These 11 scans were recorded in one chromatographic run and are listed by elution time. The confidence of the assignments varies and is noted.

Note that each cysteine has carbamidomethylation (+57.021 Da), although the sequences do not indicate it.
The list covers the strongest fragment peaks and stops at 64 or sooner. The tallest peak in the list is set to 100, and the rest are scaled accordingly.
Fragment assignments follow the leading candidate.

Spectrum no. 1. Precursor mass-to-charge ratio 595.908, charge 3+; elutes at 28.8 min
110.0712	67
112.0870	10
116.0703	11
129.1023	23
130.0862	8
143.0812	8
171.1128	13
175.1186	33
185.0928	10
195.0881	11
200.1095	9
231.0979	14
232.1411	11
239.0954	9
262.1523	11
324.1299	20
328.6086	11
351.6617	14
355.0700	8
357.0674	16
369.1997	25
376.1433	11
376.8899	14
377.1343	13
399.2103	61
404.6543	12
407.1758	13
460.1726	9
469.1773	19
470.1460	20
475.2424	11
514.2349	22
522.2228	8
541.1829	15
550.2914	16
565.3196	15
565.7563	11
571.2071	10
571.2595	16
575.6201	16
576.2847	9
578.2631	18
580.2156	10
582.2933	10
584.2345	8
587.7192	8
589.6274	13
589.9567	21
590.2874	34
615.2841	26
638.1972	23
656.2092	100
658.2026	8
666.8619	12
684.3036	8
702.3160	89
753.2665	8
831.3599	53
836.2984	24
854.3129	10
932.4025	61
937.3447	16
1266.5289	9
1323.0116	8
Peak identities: y1 +R = 175.1186, y2 +S = 262.1523, y3 +H = 399.2103, y3++ = 200.1095, y4 +D = 514.2349, y5 +T = 615.2841, y6 +S = 702.3160, y6++ = 351.6617, y7 +E = 831.3599, y8 +T = 932.4025, y10++ +PT = 565.7563, b3 +ADH = 324.1299, b5 +GC = 541.1829, b6 +D = 656.2092, b6++ = 328.6086, b7 +P = 753.2665, b7++ = 377.1343, b8 +T = 854.3129, y6-H2O = 684.3036, y7-H2O++ = 407.1758, b6-H2O = 638.1972, b8-H2O = 836.2984, b9-H2O = 937.3447, b9-H2O++ = 469.1773, int HG = 195.0881, int TE = 231.0979, int DHGC = 470.1460, H immonium = 110.0712, R-NH3 immonium = 112.0870
Peptide call: ADHGCDPTTESTDHSR, probability 0.99
Modified residues: only the fixed ones
Calculated mass: 1784.7020 Da
Bond coverage: 12 of 15
Measured neutral mass: 1784.702 Da

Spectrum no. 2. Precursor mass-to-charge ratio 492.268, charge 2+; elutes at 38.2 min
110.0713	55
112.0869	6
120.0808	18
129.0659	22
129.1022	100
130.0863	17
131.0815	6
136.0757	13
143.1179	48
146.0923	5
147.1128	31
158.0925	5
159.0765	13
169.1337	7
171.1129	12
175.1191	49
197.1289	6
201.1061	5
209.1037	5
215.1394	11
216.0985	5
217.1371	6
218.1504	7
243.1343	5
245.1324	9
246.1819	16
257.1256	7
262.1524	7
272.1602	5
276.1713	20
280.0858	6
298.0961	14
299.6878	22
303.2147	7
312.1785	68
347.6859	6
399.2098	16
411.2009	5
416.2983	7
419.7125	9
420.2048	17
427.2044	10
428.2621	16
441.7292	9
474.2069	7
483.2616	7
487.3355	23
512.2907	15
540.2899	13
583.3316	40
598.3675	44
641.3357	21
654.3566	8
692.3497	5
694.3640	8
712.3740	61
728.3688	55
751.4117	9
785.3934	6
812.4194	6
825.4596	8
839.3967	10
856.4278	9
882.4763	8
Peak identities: y1 +R = 175.1191, y2 +S = 262.1524, y3 +H = 399.2098, y4 +I = 512.2907, y5 +A = 583.3316, y6 +E = 712.3740, y7 +I = 825.4596, y8 +G = 882.4763, b2 +TG = 159.0765, b3 +I = 272.1602, y1-NH3 = 158.0925, y6-H2O = 694.3640, y6-H2O++ = 347.6859, a2 = 131.0815, prec-H2O++ = 483.2616, H immonium = 110.0713, R-NH3 immonium = 112.0869
Peptide call: TGIEAIHSR, probability 0.99
Modified residues: none
Calculated mass: 982.5196 Da
Bond coverage: 8 of 8
Measured neutral mass: 982.521 Da

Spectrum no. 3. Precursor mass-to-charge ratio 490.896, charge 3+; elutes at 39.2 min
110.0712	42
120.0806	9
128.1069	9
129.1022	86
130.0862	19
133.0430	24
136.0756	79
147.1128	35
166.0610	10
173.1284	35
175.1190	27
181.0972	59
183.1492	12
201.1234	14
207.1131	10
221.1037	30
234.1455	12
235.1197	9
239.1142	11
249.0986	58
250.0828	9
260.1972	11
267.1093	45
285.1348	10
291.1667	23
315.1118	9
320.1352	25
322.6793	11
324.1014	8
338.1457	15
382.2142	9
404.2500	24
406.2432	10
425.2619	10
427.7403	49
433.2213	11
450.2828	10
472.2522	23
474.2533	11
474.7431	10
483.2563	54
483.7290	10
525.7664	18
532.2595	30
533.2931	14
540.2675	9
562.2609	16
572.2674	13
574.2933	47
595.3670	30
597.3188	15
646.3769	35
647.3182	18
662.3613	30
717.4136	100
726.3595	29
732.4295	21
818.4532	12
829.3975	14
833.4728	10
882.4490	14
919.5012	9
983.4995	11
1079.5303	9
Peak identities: y1 +R = 175.1190, y3 +IH = 425.2619, y5 +GI = 595.3670, y6 +H = 732.4295, y7 +T = 833.4728, y9++ +GC = 525.7664, y10++ +P = 574.2933, b2 +YC = 324.1014, H immonium = 110.0712, C(cam) immonium = 133.0430, Y immonium = 136.0756
Peptide call: YCPGCTHGIIHR, probability 0.95
Modified residues: only the fixed ones
Calculated mass: 1469.6656 Da
Bond coverage: 7 of 11
Measured neutral mass: 1469.666 Da

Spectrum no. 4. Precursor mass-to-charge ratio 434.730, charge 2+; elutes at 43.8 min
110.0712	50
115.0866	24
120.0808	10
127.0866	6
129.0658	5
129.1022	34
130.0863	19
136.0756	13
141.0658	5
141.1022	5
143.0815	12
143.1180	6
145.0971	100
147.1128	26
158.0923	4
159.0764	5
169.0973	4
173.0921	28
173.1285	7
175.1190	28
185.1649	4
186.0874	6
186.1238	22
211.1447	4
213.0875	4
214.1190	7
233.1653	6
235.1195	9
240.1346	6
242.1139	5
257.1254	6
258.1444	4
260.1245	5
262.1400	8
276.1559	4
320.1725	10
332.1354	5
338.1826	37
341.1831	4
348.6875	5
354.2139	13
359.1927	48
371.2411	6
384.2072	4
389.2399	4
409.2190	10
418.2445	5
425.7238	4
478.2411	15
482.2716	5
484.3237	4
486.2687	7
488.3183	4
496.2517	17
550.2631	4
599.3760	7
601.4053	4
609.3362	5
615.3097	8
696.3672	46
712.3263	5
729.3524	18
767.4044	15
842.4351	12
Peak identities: y1 +K = 147.1128, y2 +D = 262.1400, y3 +P = 359.1927, y4 +H = 496.2517, y5 +I = 609.3362, y6 +S = 696.3672, y6++ = 348.6875, y7 +A = 767.4044, y7++ = 384.2072, b2 +TA = 173.0921, b3 +S = 260.1245, y1-H2O = 129.1022, y1-NH3 = 130.0863, y3-H2O = 341.1831, y4-H2O = 478.2411, b3-H2O = 242.1139, a2 = 145.0971, prec-H2O++ = 425.7238, int AS-H2O = 141.0658, int AS = 159.0764, int PD = 213.0875, int HP = 235.1195, int SIH-H2O = 320.1725, int SIH = 338.1826, int ASIH = 409.2190, H immonium = 110.0712
Peptide call: TASIHPDK, probability 0.99
Modified residues: none
Calculated mass: 867.4450 Da
Bond coverage: 7 of 7
Measured neutral mass: 867.445 Da

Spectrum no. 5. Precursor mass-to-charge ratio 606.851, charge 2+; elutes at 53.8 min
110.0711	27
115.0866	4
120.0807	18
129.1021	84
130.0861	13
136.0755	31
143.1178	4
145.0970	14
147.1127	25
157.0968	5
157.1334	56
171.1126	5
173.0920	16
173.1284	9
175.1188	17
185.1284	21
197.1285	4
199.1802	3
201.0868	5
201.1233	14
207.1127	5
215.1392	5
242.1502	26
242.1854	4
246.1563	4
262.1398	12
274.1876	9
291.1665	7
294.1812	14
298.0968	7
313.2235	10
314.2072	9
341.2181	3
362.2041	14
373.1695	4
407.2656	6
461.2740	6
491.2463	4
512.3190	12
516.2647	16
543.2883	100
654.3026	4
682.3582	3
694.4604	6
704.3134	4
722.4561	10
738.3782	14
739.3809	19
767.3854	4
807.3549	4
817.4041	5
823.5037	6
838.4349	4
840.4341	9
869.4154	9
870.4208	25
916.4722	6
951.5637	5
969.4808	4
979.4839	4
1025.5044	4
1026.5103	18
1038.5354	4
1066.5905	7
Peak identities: y1 +K = 147.1127, y2 +D = 262.1398, y4 +TQ = 491.2463, b4 = 512.3190, b6 +PL = 722.4561, b7 +T = 823.5037, b8 +Q = 951.5637, b9 +D = 1066.5905, y1-H2O = 129.1021, y1-NH3 = 130.0861, y3-NH3 = 373.1695, a6 = 694.4604
Peptide call: RLELPLTQDK, probability 0.80
Measured neutral mass: 1211.687 Da

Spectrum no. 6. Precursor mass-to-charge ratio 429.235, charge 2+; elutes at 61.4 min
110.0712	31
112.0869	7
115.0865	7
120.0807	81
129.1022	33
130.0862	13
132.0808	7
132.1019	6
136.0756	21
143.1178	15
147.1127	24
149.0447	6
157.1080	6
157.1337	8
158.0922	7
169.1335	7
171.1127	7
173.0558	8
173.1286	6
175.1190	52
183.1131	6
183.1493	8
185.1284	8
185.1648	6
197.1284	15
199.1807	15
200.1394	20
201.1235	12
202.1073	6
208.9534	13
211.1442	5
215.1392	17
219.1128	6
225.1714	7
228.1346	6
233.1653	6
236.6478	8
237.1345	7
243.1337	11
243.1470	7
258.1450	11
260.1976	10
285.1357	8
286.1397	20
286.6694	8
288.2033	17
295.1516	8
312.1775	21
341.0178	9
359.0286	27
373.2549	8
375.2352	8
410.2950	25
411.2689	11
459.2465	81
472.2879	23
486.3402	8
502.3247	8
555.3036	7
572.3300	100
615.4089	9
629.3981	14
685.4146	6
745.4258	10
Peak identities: y1 +R = 175.1190, y2 +H = 312.1775, y3 +F = 459.2465, y4 +I = 572.3300, y4++ = 286.6694, y5 +I = 685.4146, b2 +DG = 173.0558, b3 +I = 286.1397, y1-H2O = 157.1080, y1-NH3 = 158.0922, y2-NH3 = 295.1516, y4-NH3 = 555.3036, a3 = 258.1450, int GI-CO = 143.1178, int GI = 171.1127, int FH = 285.1357, H immonium = 110.0712, R-NH3 immonium = 112.0869, F immonium = 120.0807
Peptide call: DGIIFHR, probability 0.98
Modified residues: none
Calculated mass: 856.4555 Da
Bond coverage: 5 of 6
Measured neutral mass: 856.455 Da

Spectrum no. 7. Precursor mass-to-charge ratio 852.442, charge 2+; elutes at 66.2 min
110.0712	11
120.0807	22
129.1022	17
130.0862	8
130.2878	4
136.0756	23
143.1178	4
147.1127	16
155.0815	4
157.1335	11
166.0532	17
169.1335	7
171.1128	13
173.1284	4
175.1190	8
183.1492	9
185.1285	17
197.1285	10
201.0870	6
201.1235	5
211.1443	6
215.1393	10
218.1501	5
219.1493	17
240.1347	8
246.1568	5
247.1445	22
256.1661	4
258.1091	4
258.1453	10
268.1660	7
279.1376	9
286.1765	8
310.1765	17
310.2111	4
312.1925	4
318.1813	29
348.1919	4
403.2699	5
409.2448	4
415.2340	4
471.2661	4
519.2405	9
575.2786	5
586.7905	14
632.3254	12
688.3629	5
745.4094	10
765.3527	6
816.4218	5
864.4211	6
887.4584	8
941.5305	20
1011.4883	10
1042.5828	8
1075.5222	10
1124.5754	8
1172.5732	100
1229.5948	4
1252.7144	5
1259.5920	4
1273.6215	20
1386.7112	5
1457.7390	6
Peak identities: y1 +R = 175.1190, y2 +A = 246.1568, y5 +AEE = 575.2786, y6 +I = 688.3629, y7 +Q = 816.4218, y8 +A = 887.4584, y10 +GM = 1075.5222, y11 +P = 1172.5732, y11++ = 586.7905, y12 +T = 1273.6215, y13 +L = 1386.7112, y14 +A = 1457.7390, b2 +FV = 247.1445, b3 +A = 318.1813, a2 = 219.1493, int VA-CO = 143.1178, int PG = 155.0815, int AL-CO = 157.1335, int VA = 171.1128, int AL = 185.1285, int LT-H2O = 197.1285, int AE = 201.0870, int LT = 215.1393, int ALT-H2O = 268.1660, int ALT = 286.1765, int LTP = 312.1925, F immonium = 120.0807
Peptide call: FVALTPGMAQIAEEAR, probability 0.99
Modified residues: none
Calculated mass: 1702.8712 Da
Bond coverage: 11 of 15
Measured neutral mass: 1702.869 Da

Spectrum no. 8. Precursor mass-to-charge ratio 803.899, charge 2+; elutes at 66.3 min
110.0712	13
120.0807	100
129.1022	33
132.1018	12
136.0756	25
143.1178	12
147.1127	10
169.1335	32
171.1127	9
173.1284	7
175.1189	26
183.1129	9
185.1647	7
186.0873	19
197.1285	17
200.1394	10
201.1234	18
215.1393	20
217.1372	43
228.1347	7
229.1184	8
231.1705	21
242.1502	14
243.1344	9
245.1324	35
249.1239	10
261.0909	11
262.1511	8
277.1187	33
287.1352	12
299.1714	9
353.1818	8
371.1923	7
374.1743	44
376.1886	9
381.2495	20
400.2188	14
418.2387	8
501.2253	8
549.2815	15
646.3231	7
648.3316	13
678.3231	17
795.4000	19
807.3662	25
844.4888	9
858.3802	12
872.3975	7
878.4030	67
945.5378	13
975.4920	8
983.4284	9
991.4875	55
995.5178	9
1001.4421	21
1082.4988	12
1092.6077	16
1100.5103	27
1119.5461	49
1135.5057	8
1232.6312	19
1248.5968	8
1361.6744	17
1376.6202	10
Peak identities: y1 +R = 175.1189, y2 +S = 262.1511, y4 +GV = 418.2387, y5 +M = 549.2815, y6 +E = 678.3231, y7 +E = 807.3662, y8 +A = 878.4030, y9 +L = 991.4875, y10 +Q = 1119.5461, y11 +I = 1232.6312, y12 +E = 1361.6744, b2 +LM = 245.1324, b3 +E = 374.1743, a2 = 217.1372, int EIQ-H2O = 353.1818, int EIQ = 371.1923
Peptide call: LMEIQLAEEMGVSR via the M+1 peak, probability 0.90
Modified residues: none
Calculated mass: 1604.7902 Da
Bond coverage: 11 of 13
Measured neutral mass: 1605.783 Da (M+1 peak)

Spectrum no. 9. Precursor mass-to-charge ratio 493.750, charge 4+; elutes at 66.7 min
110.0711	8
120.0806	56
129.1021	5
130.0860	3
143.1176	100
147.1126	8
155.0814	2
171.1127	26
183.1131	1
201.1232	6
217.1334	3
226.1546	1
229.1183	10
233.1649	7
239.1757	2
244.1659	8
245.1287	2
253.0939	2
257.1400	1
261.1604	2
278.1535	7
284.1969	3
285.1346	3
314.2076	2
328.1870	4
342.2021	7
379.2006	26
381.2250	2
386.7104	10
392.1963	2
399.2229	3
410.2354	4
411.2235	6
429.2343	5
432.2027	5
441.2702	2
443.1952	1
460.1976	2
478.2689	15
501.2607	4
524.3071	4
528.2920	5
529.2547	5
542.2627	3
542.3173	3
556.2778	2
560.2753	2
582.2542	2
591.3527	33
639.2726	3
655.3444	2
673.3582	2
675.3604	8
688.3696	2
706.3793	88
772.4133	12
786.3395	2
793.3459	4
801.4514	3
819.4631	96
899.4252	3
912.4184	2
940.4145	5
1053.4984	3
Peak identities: y1 +K = 147.1126, y2 +P = 244.1659, y3 +H = 381.2250, y4 +F = 528.2920, y5 +F = 675.3604, y6 +P = 772.4133, y6++ = 386.7104, y14+++ = 542.2627, b2 +LF = 261.1604, b8 = 899.4252, b10 +PG = 1053.4984, y1-H2O = 129.1021, y1-NH3 = 130.0860, y2-H2O = 226.1546, a2 = 233.1649, int FPF = 392.1963, int FFH = 432.2027, int PFFH = 529.2547, H immonium = 110.0711, F immonium = 120.0806
Peptide call: LFSLHDEGPGFPFFHPK, probability 0.99
Modified residues: none
Calculated mass: 1970.9679 Da
Bond coverage: 10 of 16
Measured neutral mass: 1970.971 Da

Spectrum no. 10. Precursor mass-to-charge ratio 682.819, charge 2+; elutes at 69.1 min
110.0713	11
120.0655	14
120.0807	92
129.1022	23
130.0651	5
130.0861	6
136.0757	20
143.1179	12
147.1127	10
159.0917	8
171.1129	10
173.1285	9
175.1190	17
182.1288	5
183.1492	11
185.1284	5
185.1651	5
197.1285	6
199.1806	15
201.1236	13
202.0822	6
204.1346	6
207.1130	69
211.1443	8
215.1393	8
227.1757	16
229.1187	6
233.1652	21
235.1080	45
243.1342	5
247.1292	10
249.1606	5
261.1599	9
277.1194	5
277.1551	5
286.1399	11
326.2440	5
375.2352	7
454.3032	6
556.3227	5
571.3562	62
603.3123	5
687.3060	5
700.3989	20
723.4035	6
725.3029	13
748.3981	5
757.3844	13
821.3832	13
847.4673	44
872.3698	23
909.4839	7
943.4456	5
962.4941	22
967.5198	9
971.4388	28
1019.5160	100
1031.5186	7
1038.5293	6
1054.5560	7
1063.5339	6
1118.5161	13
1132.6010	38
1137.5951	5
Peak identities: y2 +ID = 247.1292, b7 = 725.3029, b8 +F = 872.3698, b9 +V = 971.4388, b10 +F = 1118.5161, y2-H2O = 229.1187, a9 = 943.4456, H immonium = 110.0713, F immonium = 120.0807
Peptide call: MHGLGNDFVFID, probability 0.70
Measured neutral mass: 1363.623 Da

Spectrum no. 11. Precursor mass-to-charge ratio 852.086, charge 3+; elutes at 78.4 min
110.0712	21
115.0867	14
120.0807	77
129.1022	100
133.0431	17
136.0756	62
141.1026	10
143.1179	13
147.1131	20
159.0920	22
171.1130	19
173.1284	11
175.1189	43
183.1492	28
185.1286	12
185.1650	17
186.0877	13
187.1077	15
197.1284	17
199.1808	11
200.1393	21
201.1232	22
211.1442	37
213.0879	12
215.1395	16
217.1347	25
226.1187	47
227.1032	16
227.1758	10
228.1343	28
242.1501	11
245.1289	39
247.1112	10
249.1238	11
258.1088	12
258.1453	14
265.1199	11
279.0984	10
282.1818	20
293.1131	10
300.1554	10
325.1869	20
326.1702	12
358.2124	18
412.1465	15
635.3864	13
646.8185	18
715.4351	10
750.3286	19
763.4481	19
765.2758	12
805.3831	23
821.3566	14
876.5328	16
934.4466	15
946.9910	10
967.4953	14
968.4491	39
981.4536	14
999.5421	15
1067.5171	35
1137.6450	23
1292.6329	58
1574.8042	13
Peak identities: y1 +R = 175.1189, y7 = 805.3831, y8 +Y = 968.4491, y9 +V = 1067.5171, y11 +PQ = 1292.6329, y11++ = 646.8185, b9 = 981.4536, int GAP = 226.1187, int PLA = 282.1818, int LGE = 300.1554, int PQV = 325.1869, int PFL = 358.2124, F immonium = 120.0807, C(cam) immonium = 133.0431, Y immonium = 136.0756
Peptide call: STCFGAPFLPLAPQVYAEMLGER, probability 0.85
Modified residues: only the fixed ones
Calculated mass: 2553.2396 Da
Bond coverage: 6 of 22
Measured neutral mass: 2553.236 Da

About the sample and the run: The peptides result from digestion with trypsin. Recorded with HCD fragmentation (instrument: Orbitrap Exploris 480).